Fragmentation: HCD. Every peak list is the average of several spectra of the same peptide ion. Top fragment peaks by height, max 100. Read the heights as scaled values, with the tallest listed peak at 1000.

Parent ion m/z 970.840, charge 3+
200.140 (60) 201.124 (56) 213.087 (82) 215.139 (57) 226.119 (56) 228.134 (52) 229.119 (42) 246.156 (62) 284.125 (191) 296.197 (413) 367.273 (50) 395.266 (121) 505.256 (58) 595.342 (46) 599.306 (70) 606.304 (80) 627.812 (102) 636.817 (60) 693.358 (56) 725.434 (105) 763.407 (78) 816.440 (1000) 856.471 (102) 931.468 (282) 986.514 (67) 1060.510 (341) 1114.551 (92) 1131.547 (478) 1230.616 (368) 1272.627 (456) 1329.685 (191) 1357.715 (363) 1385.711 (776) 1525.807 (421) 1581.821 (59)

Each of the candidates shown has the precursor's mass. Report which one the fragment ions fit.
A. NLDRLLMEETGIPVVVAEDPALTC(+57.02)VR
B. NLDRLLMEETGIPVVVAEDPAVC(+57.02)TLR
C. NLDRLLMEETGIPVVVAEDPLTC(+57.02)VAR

It's C: NLDRLLMEETGIPVVVAEDPLTC(+57.02)VAR. b and y ions with a match: 17 for A, 17 for B and 20 for C.

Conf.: high
Annotated peaks: y7 (816.440), b12 (1385.711), y10 (1131.547), b11 (1272.627), y14 (1525.807), internal-PVV (296.197), y11 (1230.616), a12 (1357.715), y9 (1060.510), y8 (931.468), y12 (1329.685), internal-PVVV (395.266), b6 (725.434), b7 (856.471), b11-18^2 (627.812), b9 (1114.551), internal-DP (213.087), y5 (606.304), y14^2 (763.407), b10-18^2 (599.306), y2 (246.156), a2 (200.140), b11^2 (636.817), b14 (1581.821), y4 (505.256), internal-LT (215.139), internal-LD-28 (201.124), b12^2 (693.358), b2 (228.134), internal-PVVVAE (595.342), internal-LD (229.119)